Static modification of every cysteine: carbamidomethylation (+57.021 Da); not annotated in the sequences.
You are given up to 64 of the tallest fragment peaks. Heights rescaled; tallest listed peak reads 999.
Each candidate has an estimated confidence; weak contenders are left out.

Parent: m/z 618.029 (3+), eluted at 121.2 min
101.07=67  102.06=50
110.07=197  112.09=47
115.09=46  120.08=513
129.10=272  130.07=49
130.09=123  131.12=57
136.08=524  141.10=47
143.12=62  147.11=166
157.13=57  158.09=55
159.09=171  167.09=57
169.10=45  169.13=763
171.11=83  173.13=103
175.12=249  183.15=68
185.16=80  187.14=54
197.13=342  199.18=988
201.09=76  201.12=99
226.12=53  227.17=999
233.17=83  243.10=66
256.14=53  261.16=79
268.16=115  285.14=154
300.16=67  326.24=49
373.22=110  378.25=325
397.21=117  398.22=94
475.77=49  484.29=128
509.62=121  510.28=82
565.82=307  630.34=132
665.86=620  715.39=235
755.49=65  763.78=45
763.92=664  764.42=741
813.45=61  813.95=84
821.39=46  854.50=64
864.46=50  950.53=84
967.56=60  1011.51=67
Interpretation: LLVPVAEYPDLLRPTR (0.99)
PTMs: none
Calculated mass: 1851.0618 Da
Backbone bonds with an ion: 10 of 15
Measured neutral mass: 1851.065 Da
Order not fixed by the main ion series: P9-D10, L11-R13, P14-T15
Peaks accounted for: 175.12 y1 +R, 373.22 y3 +PT, 755.49 y6 +LLR, 378.25 y6^2, 967.56 y8 +PD, 484.29 y8^2, 565.82 y9^2 +Y, 630.34 y10^2 +E, 665.86 y11^2 +A, 715.39 y12^2 +V, 763.92 y13^2 +P, 509.62 y13^3, 813.45 y14^2 +V, 227.17 b2 +LL, 326.24 b3 +V, 158.09 y1-NH3, 950.53 y8-NH3, 475.77 y8-NH3^2, 199.18 a2, 143.12 VA-CO internal, 169.13 VP-CO internal, 171.11 VA internal, 197.13 VP internal, 201.09 AE internal, 268.16 PVA internal, 300.16 VAE internal, 397.21 PVAE internal, 102.06 immonium E, 112.09 immonium R-NH3, 136.08 immonium Y, 764.42 y13^2 iso1, 813.95 y14^2 iso1

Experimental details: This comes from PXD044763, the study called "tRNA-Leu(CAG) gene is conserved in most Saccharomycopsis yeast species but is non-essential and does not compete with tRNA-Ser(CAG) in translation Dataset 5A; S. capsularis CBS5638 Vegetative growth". Biological source: Saccharomycopsis capsularis. Sample conditions: strain: CBS5638; material: cells; time: 3 days (vegetative growth); medium: YPD agar. enzyme=trypsin. Mass spectrometer: Q Exactive. Fragmentation method: HCD.